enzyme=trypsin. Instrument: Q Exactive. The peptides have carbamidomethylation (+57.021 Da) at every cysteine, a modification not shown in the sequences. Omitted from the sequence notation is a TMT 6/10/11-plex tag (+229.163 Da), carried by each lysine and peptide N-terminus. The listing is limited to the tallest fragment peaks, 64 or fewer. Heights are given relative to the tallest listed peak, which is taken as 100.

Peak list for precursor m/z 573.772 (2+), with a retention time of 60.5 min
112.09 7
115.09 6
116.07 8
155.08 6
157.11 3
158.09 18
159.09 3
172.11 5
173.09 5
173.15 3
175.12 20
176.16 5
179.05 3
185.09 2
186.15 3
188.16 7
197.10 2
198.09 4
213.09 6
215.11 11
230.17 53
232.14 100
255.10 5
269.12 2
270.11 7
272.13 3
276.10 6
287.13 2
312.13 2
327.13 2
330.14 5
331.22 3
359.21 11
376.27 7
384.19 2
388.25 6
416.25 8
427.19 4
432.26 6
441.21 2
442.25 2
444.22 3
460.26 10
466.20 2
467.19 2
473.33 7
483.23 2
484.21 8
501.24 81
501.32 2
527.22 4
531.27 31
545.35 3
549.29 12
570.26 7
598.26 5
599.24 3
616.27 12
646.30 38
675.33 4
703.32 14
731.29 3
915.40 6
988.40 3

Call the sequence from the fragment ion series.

The precursor ion (m/z 573.772, charge 2+) has a neutral mass of 1145.529 Da.

y ions in order from the C-terminus, measured from water plus a proton (19.018):
y1 175.12: +156.10 = R
y2 232.14: +57.02 = G
y4 444.22: +212.08 = maybe D + P; order not shown
y5 501.24: +57.02 = G
y6 616.27: +115.03 = a gap consistent with D
y7 731.29: +115.02 = D
Gap between the last y ion and the whole peptide (MH+): 415.25 = W with the terminal +229.16

b series | from N-terminus | start H+ (1.007):
b1 416.25: +415.24 = W with the terminal +229.16
b2 531.27: +115.02 = D
b3 646.30: +115.03 = a gap consistent with D
b4 703.32: +57.02 = G
b6 915.40: +212.08 = maybe D + P; order not shown
Gap from the last b ion to MH+ - H2O: 213.13 = maybe G + R, or N + V; order not shown

Together the steps give WD<gap 115.03>G<gap 212.08>GR, with each open stretch written as its mass.

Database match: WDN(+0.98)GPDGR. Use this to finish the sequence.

115.03 = N(+0.98) (calculated 115.027)
212.08 = PD (calculated 212.080)
Peptide mass: 1145.530 Da (calculated).

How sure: 99%
Marked peaks:
imm. R-NH3 112.09
internal GP 155.08
y1-H2O 157.11
y1-NH3 158.09
imm. W 159.09
y1 175.12
internal PD-CO 185.09
internal PD 213.09
y2-NH3 215.11
cleaved tag 230.17
y2 232.14
internal N(+0.98)GP 270.11
internal GPDG 327.13
y3-NH3 330.14
a1 388.25
b1 416.25
y4-NH3 427.19
y4 444.22
y5-H2O 483.23
y5-NH3 484.21
y5 501.24
b2 531.27
y6-H2O 598.26
y6-NH3 599.24
y6 616.27
b3 646.30
a4 675.33
b4 703.32
y7 731.29
b6 915.40